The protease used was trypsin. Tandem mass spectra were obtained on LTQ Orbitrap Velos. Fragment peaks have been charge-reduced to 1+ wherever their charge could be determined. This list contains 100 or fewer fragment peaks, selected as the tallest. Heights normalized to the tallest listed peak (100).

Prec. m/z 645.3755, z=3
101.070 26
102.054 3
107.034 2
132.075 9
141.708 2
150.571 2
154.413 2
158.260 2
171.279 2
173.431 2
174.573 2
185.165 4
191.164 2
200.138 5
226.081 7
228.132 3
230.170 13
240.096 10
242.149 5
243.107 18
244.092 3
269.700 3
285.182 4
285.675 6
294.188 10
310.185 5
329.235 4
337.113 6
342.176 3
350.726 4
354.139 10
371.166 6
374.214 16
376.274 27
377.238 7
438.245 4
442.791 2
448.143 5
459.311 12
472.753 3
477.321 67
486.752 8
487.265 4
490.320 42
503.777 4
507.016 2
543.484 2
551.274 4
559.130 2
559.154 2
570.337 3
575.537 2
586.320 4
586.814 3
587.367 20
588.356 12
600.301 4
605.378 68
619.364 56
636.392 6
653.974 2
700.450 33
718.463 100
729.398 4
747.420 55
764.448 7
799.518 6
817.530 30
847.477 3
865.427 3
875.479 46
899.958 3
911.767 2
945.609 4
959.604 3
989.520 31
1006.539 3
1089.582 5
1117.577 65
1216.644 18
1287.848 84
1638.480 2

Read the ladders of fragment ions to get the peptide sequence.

Precursor m/z 645.3755, charge 3+, neutral mass 1933.105 Da.

y-ion ladder, read starting at the C-terminus, from H2O plus a proton (19.018):
y1 376.274: +357.256 = K(+229.16)
y2 477.321: +101.047 = T
y3 605.378: +128.057 = Q
y4 718.463: +113.085 = L/I
y5 817.530: +99.067 = V
How far from the last y ion to MH+? 1116.58 = a gap that this step does not resolve

b ions, from the N-terminus, starting at a proton (1.007):
b1 377.238: +376.231 = F with the terminal +229.16
b2 490.320: +113.082 = L/I
b3 619.364: +129.044 = E
b4 747.420: +128.056 = Q
b5 875.479: +128.059 = Q
b6 989.520: +114.041 = N
b7 1117.577: +128.057 = Q
b8 1216.644: +99.067 = V

We match the spectrum to [TMT6plex]-FLEQQNQVLQTK[TMT6plex], calculated mass 1933.104 Da. Caveat: nothing in these steps tells L from I.

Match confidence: high
Fragment ions:
101.07 → immonium Q
102.05 → immonium E
200.14 → int QV-CO
228.13 → int QV
230.17 → cleaved tag
242.15 → int LQ
243.11 → int QN
294.19 → y3-H2O^2
342.18 → int NQV
350.73 → y4-H2O^2
371.17 → int QQN
376.27 → y1
377.24 → b1
459.31 → y2-H2O
477.32 → y2
490.32 → b2
587.37 → y3-H2O
588.36 → y3-NH3
605.38 → y3
619.36 → b3
700.45 → y4-H2O
718.46 → y4
747.42 → b4
799.52 → y5-H2O
817.53 → y5
875.48 → b5
989.52 → b6
1089.58 → a7
1117.58 → b7
1216.64 → b8